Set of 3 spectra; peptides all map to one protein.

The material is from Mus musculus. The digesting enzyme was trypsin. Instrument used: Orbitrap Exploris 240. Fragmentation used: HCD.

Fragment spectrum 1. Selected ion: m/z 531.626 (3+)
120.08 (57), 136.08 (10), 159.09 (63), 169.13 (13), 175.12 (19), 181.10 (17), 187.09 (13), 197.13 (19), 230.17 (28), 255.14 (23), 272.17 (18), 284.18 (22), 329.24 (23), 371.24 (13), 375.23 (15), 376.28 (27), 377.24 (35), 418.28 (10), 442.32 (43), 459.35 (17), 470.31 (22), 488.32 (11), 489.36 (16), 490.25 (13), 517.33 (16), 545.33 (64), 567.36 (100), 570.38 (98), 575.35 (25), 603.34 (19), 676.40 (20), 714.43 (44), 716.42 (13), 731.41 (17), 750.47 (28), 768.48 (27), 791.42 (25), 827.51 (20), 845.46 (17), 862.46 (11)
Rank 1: [TMT6plex]-FPAWADTSILSR, probability 0.99
Interpreted peaks:
120.08 57 imm(F)
136.08 10 ?
159.09 63 imm(W)
169.13 13 ?
175.12 19 y1
181.10 17 ?
187.09 13 ?
197.13 19 ?
230.17 28 cleaved tag
255.14 23 ?
272.17 18 ?
284.18 22 ?
329.24 23 ?
371.24 13 ?
375.23 15 y3
376.28 27 ?
377.24 35 b1
418.28 10 ?
442.32 43 ?
459.35 17 ?
470.31 22 y4-H2O
488.32 11 y4
489.36 16 ?
490.25 13 ?
517.33 16 a3
545.33 64 b3
567.36 100 ?
570.38 98 ?
575.35 25 y5
603.34 19 ?
676.40 20 y6
714.43 44 ?
716.42 13 ?
731.41 17 b4
750.47 28 ?
768.48 27 ?
791.42 25 y7
827.51 20 ?
845.46 17 ?
862.46 11 y8

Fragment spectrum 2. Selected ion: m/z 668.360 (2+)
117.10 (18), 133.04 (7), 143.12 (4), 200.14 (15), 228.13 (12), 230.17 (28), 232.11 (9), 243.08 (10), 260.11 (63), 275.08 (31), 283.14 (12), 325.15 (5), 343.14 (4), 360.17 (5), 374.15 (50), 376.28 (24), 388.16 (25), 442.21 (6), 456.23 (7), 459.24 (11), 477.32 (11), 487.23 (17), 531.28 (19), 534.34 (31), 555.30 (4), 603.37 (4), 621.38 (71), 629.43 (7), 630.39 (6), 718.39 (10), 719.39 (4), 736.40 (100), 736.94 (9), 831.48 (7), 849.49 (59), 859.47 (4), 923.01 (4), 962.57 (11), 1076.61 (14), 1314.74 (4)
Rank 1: VC[Carbamidomethyl]NLIDSGTK[TMT6plex], probability 0.99
Interpreted peaks:
117.10 18 ?
133.04 7 imm(C(cam))
143.12 4 ?
200.14 15 int NL-CO
228.13 12 int NL
230.17 28 cleaved tag
232.11 9 a2
243.08 10 ?
260.11 63 b2
275.08 31 int C[Carbamidomethyl]N
283.14 12 ?
325.15 5 ?
343.14 4 ?
360.17 5 ?
374.15 50 b3
376.28 24 y1
388.16 25 int C[Carbamidomethyl]NL
442.21 6 ?
456.23 7 ?
459.24 11 a4
477.32 11 y2
487.23 17 b4
531.28 19 ?
534.34 31 y3
555.30 4 ?
603.37 4 y4-H2O
621.38 71 y4
629.43 7 ?
630.39 6 ?
718.39 10 y5-H2O
719.39 4 ?
736.40 100 y5
736.94 9 ?
831.48 7 y6-H2O
849.49 59 y6
859.47 4 ?
923.01 4 ?
962.57 11 y7
1076.61 14 y8
1314.74 4 ?

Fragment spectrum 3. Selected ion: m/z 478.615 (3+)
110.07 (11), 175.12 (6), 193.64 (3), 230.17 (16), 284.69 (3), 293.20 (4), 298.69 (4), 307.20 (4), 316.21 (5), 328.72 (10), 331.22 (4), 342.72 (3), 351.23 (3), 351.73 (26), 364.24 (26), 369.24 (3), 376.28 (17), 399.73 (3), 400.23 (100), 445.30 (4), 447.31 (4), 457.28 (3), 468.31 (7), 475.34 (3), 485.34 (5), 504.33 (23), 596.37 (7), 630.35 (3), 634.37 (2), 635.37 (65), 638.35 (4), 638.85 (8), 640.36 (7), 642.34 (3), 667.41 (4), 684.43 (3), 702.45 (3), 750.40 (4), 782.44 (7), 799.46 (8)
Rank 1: [TMT6plex]-RVQAN[Deamidated]MGAK[TMT6plex], probability 0.99
Interpreted peaks:
110.07 11 ?
175.12 6 ?
193.64 3 b1^2
230.17 16 cleaved tag
284.69 3 ?
293.20 4 ?
298.69 4 b3-NH3^2
307.20 4 b3^2
316.21 5 ?
328.72 10 ?
331.22 4 ?
342.72 3 b4^2
351.23 3 ?
351.73 26 ?
364.24 26 ?
369.24 3 ?
376.28 17 y1
399.73 3 ?
400.23 100 b5^2
445.30 4 ?
447.31 4 y2
457.28 3 ?
468.31 7 b2-NH3
475.34 3 ?
485.34 5 b2
504.33 23 y3
596.37 7 b3-NH3
630.35 3 ?
634.37 2 ?
635.37 65 y4
638.35 4 ?
638.85 8 ?
640.36 7 ?
642.34 3 ?
667.41 4 b4-NH3
684.43 3 b4
702.45 3 ?
750.40 4 y5
782.44 7 b5-NH3
799.46 8 b5

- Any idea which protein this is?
  Methylmalonate-semialdehyde/malonate-semialdehyde dehydrogenase [acylating], mitochondrial (Aldh6a1, Q9EQ20).

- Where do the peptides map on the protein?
  FPAWADTSILSR (90-101), RVQANMGAK (279-287), VCNLIDSGTK (367-376).

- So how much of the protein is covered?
  31 of 535 residues (6%).